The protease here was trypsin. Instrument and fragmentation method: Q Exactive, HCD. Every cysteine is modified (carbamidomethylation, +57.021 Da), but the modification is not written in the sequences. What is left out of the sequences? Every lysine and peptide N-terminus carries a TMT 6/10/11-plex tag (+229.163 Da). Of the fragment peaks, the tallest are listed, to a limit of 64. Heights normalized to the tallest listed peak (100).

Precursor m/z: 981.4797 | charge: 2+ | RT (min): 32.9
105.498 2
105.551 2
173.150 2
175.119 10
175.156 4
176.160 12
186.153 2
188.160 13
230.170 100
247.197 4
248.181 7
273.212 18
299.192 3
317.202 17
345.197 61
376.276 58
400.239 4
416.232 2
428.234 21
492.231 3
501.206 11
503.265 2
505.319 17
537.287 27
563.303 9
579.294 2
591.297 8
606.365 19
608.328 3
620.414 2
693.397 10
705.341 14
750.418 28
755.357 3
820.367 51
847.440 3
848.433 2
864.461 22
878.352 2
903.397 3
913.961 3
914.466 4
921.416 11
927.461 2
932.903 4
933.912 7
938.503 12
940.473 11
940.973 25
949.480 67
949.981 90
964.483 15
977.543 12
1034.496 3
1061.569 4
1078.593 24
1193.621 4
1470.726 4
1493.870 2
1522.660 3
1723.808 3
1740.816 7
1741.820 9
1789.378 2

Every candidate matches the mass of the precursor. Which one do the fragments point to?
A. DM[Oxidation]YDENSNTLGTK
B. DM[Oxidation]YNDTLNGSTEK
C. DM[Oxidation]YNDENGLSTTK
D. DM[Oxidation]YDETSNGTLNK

The peptide is DM[Oxidation]YNDTLNGSTEK (B).

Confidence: 99%
Explained peaks:
ion	m/z
tag ion	230.170
a1	317.202
b1	345.197
y1	376.276
b2-CH4SO	428.234
b2	492.231
y2	505.319
b3-CH4SO	591.297
y3	606.365
y4	693.397
b4-CH4SO	705.341
y5	750.418
b5-CH4SO	820.367
y6-NH3	847.440
y6	864.461
b6-CH4SO	921.416
p-CH4SO^2+	949.480
p-CH4SO^2+ M+1	949.981
y7	977.543
b7-CH4SO	1034.496
y8-NH3	1061.569
y8	1078.593
y9	1193.621
y11	1470.726